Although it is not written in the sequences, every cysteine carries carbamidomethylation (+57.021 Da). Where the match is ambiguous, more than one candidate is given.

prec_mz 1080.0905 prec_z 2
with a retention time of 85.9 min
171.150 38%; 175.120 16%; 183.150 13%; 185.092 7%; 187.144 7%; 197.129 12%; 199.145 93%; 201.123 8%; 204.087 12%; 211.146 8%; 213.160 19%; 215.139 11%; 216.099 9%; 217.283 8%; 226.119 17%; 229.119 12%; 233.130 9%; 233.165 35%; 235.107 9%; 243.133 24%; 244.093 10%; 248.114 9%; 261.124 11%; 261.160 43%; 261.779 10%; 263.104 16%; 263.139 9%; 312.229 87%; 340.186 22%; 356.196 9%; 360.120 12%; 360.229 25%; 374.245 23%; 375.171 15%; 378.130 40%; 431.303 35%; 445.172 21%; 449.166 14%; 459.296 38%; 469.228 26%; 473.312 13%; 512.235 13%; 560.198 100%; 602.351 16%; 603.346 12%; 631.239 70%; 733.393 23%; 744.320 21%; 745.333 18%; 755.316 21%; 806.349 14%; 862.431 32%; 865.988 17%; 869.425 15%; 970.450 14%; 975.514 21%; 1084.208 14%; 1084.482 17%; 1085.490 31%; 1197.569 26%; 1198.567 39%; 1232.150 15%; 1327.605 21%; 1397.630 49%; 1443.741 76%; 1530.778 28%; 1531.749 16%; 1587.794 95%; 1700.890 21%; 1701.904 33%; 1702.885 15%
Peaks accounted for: y5 at 602.351, y6 +M at 733.393, y7 +E at 862.431, y8 +I at 975.514, y12 at 1443.741, y13 +S at 1530.778, y14 +G at 1587.794, y15 +I at 1700.890, b2 +VV at 199.145, b3 +L at 312.229, b4 +F at 459.296, a2 at 171.150, a4 at 431.303, PLE internal at 340.186, VLF internal at 360.229, LFI internal at 374.245, PLEE internal at 469.228, VLFI internal at 473.312, y15 isotope at 1701.904
First choice: VVLFIGSPLEEIEMNELVK
How sure: 99%
Close rivals: none close
PTMs: none
Molecular formula: C99H163N21O30S
Bonds covered: 10 of 18

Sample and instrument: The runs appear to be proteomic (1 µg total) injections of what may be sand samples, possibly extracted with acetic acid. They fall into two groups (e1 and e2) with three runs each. Protease for the digest: trypsin. The spectra were recorded with HCD fragmentation.